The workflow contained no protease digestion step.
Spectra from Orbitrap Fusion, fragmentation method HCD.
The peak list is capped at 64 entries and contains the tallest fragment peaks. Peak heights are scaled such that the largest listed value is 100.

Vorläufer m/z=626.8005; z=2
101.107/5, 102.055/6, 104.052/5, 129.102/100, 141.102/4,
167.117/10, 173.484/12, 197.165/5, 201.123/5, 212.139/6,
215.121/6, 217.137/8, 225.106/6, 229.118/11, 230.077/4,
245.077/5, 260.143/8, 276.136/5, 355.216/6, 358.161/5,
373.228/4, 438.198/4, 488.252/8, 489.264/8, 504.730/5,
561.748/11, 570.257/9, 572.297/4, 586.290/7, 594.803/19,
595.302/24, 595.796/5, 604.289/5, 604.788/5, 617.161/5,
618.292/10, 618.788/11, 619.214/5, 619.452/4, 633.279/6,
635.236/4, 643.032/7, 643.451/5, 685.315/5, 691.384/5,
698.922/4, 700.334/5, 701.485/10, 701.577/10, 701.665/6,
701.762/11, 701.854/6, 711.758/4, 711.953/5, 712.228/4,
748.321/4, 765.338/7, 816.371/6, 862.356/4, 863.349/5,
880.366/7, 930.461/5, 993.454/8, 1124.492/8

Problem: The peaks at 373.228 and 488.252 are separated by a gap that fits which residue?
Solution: The interval measures 115.024 and matches aspartate (D), residue mass 115.027.

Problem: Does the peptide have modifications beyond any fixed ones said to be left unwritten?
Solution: Reportable modification: yes; oxidation on M6.

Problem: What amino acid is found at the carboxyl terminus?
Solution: Leucine or isoleucine [L/I].

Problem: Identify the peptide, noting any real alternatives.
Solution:
1) KMLDEM(ox)KDNL	99%

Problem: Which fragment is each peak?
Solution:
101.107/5 [a1], 102.055/6 [imm. E], 104.052/5 [imm. M], 129.102/100 [n/a], 141.102/4 [n/a],
167.117/10 [n/a], 173.484/12 [n/a], 197.165/5 [n/a], 201.123/5 [n/a], 212.139/6 [n/a],
215.121/6 [n/a], 217.137/8 [n/a], 225.106/6 [n/a], 229.118/11 [y2-NH3], 230.077/4 [n/a],
245.077/5 [n/a], 260.143/8 [b2], 276.136/5 [n/a], 355.216/6 [b3-H2O], 358.161/5 [internal LDE],
373.228/4 [b3], 438.198/4 [b7-NH3++], 488.252/8 [b4], 489.264/8 [y4], 504.730/5 [n/a],
561.748/11 [n/a], 570.257/9 [n/a], 572.297/4 [n/a], 586.290/7 [n/a], 594.803/19 [n/a],
595.302/24 [n/a], 595.796/5 [n/a], 604.289/5 [n/a], 604.788/5 [n/a], 617.161/5 [n/a],
618.292/10 [precursor-NH3++], 618.788/11 [precursor-NH3++ isotope], 619.214/5 [n/a], 619.452/4 [n/a], 633.279/6 [n/a],
635.236/4 [n/a], 643.032/7 [n/a], 643.451/5 [n/a], 685.315/5 [n/a], 691.384/5 [n/a],
698.922/4 [n/a], 700.334/5 [b6-CH4SO], 701.485/10 [n/a], 701.577/10 [n/a], 701.665/6 [n/a],
701.762/11 [n/a], 701.854/6 [n/a], 711.758/4 [n/a], 711.953/5 [n/a], 712.228/4 [n/a],
748.321/4 [y6-NH3], 765.338/7 [y6], 816.371/6 [y7-CH4SO], 862.356/4 [y7-H2O], 863.349/5 [y7-NH3],
880.366/7 [y7], 930.461/5 [n/a], 993.454/8 [y8], 1124.492/8 [y9]

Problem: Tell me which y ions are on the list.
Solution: y4, y6, y7, y8 and y9.

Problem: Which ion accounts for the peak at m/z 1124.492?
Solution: The signal at m/z 1124.492 corresponds to y9, namely the last 9 residues (MLDEMKDNL), charge 1+.

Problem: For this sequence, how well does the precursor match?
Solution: Against the calculated m/z of 626.7992, the error is +2.0 ppm.